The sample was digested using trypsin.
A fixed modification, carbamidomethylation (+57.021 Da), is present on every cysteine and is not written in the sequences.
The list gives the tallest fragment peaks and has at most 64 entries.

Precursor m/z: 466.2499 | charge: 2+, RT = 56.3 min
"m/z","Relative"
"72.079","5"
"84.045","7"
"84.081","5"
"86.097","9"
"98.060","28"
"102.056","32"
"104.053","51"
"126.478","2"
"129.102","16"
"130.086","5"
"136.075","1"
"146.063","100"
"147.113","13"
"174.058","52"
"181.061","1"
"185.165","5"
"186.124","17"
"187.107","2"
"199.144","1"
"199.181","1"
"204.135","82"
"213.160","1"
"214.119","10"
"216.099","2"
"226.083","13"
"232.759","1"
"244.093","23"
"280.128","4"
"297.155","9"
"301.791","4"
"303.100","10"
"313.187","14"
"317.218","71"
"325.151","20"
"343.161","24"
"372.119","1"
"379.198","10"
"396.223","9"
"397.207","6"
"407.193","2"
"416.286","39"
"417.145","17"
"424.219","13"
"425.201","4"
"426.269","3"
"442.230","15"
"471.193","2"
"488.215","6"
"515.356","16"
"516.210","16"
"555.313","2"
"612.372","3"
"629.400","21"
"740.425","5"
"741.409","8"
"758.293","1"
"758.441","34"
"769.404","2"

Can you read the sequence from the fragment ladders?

With m/z 466.2499 and charge 2+, the precursor has a neutral mass of 930.485 Da.

With water plus a proton (19.018) as the starting point, the y ladder from the C-terminus reads:
y1 147.113: +128.095 = K
y2 204.135: +57.022 = G
y3 317.218: +113.083 = L/I
y4 416.286: +99.068 = V
y5 515.356: +99.070 = V
y6 629.400: +114.044 = N
y7 758.441: +129.041 = E
From the end of the y ladder to the whole peptide (MH+): 173.05 = M with the terminal +42.01

b series read N-terminus first; origin at a proton (1.007):
b1 174.058: +173.051 = M with the terminal +42.01
b2 303.100: +129.042 = E
b3 417.145: +114.045 = N
b4 516.210: +99.065 = V

matched_peptide = [+42.0106]-MENVVIGK; calculated_mass = 930.484 Da. The masses do not tell L from I, so that choice is not read from the ladders.

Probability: 0.99
Fragment annotation: 72.079 imm(V), 84.045 imm(E-H2O), 84.081 imm(K-NH3), 86.097 imm(L/I), 102.056 imm(E), 104.053 imm(M), 129.102 y(1)-H2O, 130.086 y(1)-NH3, 146.063 a(1), 147.113 y(1), 174.058 b(1), 185.165 int VI-CO, 186.124 y(2)-H2O, 187.107 y(2)-NH3, 199.144 int VV, 204.135 y(2), 213.160 int VI, 214.119 int NV, 216.099 int EN-CO, 226.083 int EN-H2O, 244.093 int EN, 303.100 b(2), 313.187 int NVV, 317.218 y(3), 325.151 int ENV-H2O, 343.161 int ENV, 416.286 y(4), 417.145 b(3), 426.269 int NVVI, 442.230 int ENVV, 488.215 a(4), 515.356 y(5), 516.210 b(4), 612.372 y(6)-NH3, 629.400 y(6), 740.425 y(7)-H2O, 741.409 y(7)-NH3, 758.441 y(7)